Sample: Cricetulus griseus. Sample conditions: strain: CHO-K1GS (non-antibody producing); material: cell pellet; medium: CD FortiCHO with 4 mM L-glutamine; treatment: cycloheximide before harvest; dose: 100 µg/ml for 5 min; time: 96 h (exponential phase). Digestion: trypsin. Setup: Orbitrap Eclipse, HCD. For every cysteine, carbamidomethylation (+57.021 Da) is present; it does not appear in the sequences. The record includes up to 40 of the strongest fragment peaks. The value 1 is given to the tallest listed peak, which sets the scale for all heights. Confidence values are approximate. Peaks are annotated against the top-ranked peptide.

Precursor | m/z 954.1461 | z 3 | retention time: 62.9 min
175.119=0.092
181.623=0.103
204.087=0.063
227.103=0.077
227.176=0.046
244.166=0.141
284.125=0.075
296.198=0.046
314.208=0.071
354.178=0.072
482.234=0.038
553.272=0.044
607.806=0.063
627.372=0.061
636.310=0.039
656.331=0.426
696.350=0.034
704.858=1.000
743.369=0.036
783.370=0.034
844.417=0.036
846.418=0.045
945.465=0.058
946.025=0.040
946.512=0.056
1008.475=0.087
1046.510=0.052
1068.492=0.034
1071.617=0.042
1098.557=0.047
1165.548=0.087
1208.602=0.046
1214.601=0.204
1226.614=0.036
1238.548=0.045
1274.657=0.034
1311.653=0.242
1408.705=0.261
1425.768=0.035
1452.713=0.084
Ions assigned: y2 +PK = 244.17; y7 = 743.37; y8 +T = 844.42; y9 +T = 945.47; y10 +T = 1046.51; y12 +PA = 1214.60; y12++ = 607.81; y13 +P = 1311.65; y13++ = 656.33; y14 +P = 1408.71; y14++ = 704.86; y17++ +GPE = 846.42; y26++ = 1208.60; b2 +LL = 227.18; b3 +S = 314.21; b12 = 1098.56; b14 +AG = 1226.61; b16 +PE = 1452.71; y14-NH3++ = 696.35; b3-H2O = 296.20; PE internal = 227.10; GPE internal = 284.13; PGAQ internal = 354.18; PGAQGA internal = 482.23
Sequence: LLSMPGAQGAATAGPEPPPATTTGQEGQPK
Match probability: 90%
Modified residues: none
Calculated mass: 2859.4073 Da
Source protein: [histone H3]-lysine(9) N-methyltransferase (Ehmt2, A0A8C2MWS8)
Precursor neutral mass: 2859.416 Da
Order taken from the database: P5-T12, P15-E16, P19-A20, G24-Q28, P29-K30